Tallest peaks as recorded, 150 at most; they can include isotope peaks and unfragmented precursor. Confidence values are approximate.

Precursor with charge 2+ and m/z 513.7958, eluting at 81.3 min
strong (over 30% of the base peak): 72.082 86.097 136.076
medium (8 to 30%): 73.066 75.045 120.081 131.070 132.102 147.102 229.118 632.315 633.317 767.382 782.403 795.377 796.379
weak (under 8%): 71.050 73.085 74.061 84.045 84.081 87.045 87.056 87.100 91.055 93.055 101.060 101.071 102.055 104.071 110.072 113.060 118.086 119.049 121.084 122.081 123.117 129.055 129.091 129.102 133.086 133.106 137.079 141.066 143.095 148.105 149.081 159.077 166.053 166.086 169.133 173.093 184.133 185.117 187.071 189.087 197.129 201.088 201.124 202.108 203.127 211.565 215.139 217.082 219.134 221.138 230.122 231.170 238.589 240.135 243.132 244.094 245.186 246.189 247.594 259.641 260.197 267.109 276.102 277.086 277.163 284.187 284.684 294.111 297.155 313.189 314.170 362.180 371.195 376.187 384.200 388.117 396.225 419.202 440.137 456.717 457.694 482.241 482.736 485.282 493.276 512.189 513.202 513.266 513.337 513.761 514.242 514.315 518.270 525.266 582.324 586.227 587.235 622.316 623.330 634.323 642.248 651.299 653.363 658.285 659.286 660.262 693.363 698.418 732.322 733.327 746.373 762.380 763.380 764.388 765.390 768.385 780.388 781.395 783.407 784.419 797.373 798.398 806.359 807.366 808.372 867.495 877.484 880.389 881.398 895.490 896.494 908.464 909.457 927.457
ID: KEGPGLAELL, good, 90%
PTMs: none
Calculated monoisotopic mass: 1025.5757 Da
Error: +1.3 ppm
Matched intensity: 29%
From protein: Vacuolar protein sorting-associated protein 51 homolog (VPS51, Q9UID3)
Location: 437-446
Taxon: Homo sapiens
Measured neutral mass: 1025.577 Da
Peak labels:
132.102  y1
245.186  y2
582.324  b6
653.363  b7
782.403  b8
895.490  b9
240.135  b2-H2O
297.155  b3-H2O
764.388  b8-H2O
877.484  b9-H2O
867.495  a9
314.170  int. LAE
371.195  int. GLAE
84.045  imm. E-H2O
84.081  imm. K-NH3
86.097  imm. L/I
102.055  imm. E
87.100  imm. L/I M+1
133.106  y1 M+1
246.189  y2 M+1
765.390  b8-H2O M+1
783.407  b8 M+1
896.494  b9 M+1

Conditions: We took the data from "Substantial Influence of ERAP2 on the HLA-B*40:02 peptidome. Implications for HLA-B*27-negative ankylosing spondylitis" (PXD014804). Sample source (organism): Homo sapiens. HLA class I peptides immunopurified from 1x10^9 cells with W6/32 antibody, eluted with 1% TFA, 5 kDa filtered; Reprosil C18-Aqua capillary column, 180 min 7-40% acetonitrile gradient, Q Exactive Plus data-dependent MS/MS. Sample conditions: strain: HMy2.C1R transfected with HLA-B*40:02; material: B lymphoblastoid cells; extract: HLA class I-bound peptides (W6/32 immunoaffinity, acid elution). No protease step here; the peptides were measured undigested. Fragmentation: HCD.